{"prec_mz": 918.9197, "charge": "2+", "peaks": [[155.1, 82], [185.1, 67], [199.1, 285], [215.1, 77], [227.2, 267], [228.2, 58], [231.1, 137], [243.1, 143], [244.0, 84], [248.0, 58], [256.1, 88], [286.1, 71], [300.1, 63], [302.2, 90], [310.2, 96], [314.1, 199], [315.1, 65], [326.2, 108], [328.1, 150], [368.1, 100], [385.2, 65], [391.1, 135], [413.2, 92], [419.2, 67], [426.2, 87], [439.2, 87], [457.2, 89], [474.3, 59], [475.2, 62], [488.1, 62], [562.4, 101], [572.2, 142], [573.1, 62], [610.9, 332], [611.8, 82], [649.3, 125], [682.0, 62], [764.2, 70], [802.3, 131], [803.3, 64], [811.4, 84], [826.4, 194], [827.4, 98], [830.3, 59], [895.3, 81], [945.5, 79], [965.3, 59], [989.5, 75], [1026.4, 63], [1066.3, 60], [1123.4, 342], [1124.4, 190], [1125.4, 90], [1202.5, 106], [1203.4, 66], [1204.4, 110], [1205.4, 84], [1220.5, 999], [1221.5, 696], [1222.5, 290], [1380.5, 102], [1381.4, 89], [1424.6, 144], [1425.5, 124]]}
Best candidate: LLTEC[Carbamidomethyl]PPMMDTEYTK[Label:13C(6)15N(2)] (almost certain, 99%)
Formula: C72[13C]6H125N15[15N]2O27S3 | Calculated mass: 1835.8235 Da | Bond coverage: 12 of 14 | Taxon: Homo sapiens | Order not shown by the fragments: T11-E12
Annotation: y1 155.1, a2 199.1, b2 227.2, y2 256.1, a3 300.1, b3-H2O 310.2, b3 328.1, y3 419.2, b4-H2O 439.2, b4 457.2, y9++ 562.4, y10++ 610.9, y5 649.3, y6 764.2, b7 811.4, y7 895.3, y8 1026.4, y9 1123.4, y9 isotope 1124.4, y10-H2O 1202.5, y10 1220.5, y10 isotope 1221.5, y11 1380.5, y11 isotope 1381.4

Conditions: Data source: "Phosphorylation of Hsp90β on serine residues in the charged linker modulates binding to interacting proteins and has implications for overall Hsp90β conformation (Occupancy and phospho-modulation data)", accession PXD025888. In terms of species, the sample is from Homo sapiens. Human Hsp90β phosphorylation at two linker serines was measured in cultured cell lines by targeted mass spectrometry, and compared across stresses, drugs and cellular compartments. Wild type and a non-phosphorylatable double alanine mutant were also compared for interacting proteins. Instrument = Orbitrap Fusion. Low-resolution MS/MS; allow 0.5 m/z on fragment masses.